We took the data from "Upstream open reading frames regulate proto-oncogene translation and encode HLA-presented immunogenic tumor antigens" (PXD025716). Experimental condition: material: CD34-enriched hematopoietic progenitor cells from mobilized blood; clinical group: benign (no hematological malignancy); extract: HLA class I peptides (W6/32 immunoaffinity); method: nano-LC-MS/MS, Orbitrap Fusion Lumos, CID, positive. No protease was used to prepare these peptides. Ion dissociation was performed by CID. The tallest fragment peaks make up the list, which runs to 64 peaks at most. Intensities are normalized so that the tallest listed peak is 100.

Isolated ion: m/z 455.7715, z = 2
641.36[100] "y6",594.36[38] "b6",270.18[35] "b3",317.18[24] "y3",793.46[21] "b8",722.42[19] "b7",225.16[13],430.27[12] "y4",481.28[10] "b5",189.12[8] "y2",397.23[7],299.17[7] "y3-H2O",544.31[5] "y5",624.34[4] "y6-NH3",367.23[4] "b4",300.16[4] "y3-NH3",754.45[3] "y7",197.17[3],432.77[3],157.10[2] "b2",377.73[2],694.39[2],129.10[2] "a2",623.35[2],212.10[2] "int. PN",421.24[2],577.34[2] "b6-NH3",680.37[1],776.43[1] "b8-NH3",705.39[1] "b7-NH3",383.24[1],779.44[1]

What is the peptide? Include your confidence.
GVLPNIQAV (99%)